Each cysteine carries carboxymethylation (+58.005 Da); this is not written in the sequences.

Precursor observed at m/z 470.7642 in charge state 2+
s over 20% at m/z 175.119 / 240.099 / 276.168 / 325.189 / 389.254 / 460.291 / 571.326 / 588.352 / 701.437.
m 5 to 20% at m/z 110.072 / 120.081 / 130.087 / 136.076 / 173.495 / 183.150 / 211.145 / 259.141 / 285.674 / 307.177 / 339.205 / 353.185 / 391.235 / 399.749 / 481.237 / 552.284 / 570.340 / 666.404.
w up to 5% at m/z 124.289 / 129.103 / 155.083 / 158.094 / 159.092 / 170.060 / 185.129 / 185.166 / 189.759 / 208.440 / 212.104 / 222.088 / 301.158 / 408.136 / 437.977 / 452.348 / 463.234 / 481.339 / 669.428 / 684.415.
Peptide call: [+27.9949]-GGPLQALTR
How sure: very likely, 90%
Could also be: none
Modifications: formylation on the N-terminus
Chemical formula: C40H69N13O13
Theoretical neutral mass: 939.5138 Da
Error: +0.1 ppm
Matched intensity: 83%
Observed mass: 939.514 Da
Order taken from the database: G1-G2
Peak identities: {"int GP": 155.083, "y1-NH3": 158.094, "y1": 175.119, "int PL-CO": 183.150, "int AL": 185.129, "int PL": 211.145, "a3": 212.104, "b3-H2O": 222.088, "b3": 240.099, "y2-NH3": 259.141, "y2": 276.168, "y5-H2O++": 285.674, "a4": 325.189, "int PLQ": 339.205, "b4": 353.185, "y3": 389.254, "y7-NH3++": 391.235, "y7++": 399.749, "y4": 460.291, "b5-H2O": 463.234, "b6": 552.284, "y5-H2O": 570.340, "y5-NH3": 571.326, "y5": 588.352, "y6-NH3": 684.415, "y6": 701.437}

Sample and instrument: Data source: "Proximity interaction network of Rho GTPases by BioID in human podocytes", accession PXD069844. The specimen is from Homo sapiens. Conditions of this sample: material: immortalized podocytes, streptavidin pulldown; treatment: BioID bait Rac1; genotype: wild type. The peptides come from proteins digested with trypsin. Which instrument? Orbitrap Fusion.